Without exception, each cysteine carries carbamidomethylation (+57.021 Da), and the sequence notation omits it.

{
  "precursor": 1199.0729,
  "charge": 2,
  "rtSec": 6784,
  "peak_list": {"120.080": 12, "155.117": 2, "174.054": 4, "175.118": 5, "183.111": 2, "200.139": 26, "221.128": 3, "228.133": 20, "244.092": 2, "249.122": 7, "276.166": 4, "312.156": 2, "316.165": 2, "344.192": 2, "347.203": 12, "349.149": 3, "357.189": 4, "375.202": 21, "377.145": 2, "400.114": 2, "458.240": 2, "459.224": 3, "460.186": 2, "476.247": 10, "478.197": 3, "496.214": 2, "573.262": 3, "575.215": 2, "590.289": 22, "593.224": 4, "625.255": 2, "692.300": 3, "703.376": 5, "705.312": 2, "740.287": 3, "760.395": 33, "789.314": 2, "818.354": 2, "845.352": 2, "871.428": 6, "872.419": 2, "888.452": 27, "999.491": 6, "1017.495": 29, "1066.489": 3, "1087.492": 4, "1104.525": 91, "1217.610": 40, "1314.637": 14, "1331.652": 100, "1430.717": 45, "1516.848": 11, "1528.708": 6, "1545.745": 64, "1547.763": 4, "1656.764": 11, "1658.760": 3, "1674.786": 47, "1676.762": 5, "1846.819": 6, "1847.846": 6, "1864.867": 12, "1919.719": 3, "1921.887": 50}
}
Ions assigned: 175.12 -> y1 | 276.17 -> y2 | 347.20 -> y3 | 590.29 -> y5 | 703.38 -> y6 | 760.40 -> y7 | 888.45 -> y8 | 1017.50 -> y9 | 1104.53 -> y10 | 1217.61 -> y11 | 1331.65 -> y12 | 1430.72 -> y13 | 1545.75 -> y14 | 1674.79 -> y15 | 1864.87 -> y16 | 228.13 -> b2 | 375.20 -> b3 | 476.25 -> b4 | 1066.49 -> b9 | 1921.89 -> b17 | 573.26 -> y5-NH3 | 871.43 -> y8-NH3 | 999.49 -> y9-H2O | 1087.49 -> y10-NH3 | 1314.64 -> y12-NH3 | 1528.71 -> y14-NH3 | 1847.85 -> y16-NH3 | 357.19 -> b3-H2O | 458.24 -> b4-H2O | 459.22 -> b4-NH3 | 1676.76 -> b15-H2O | 200.14 -> a2 | 221.13 -> int(FT-CO) | 244.09 -> int(NE) | 249.12 -> int(FT) | 349.15 -> int(TGW(+3.99)) | 377.15 -> int(GW(+3.99)E) | 496.21 -> int(FTGW(+3.99)) | 120.08 -> Imm-F
Sequence: NLFTGW(+3.99)EDVNLSEQGINEATR
P(correct): 90%
Modifications: oxidation to kynurenine on W6
Chemical formula: C102H157N29O38
Theoretical neutral mass: 2396.1244 Da
Explained intensity: 90%
Bonds covered: 19 of 20
Species: Staphylococcus aureus
Order not fixed by the main ion series: N1-L2

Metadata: Sample source (organism): Staphylococcus aureus. The enzyme used for digestion was trypsin. Spectra from Orbitrap Fusion Lumos.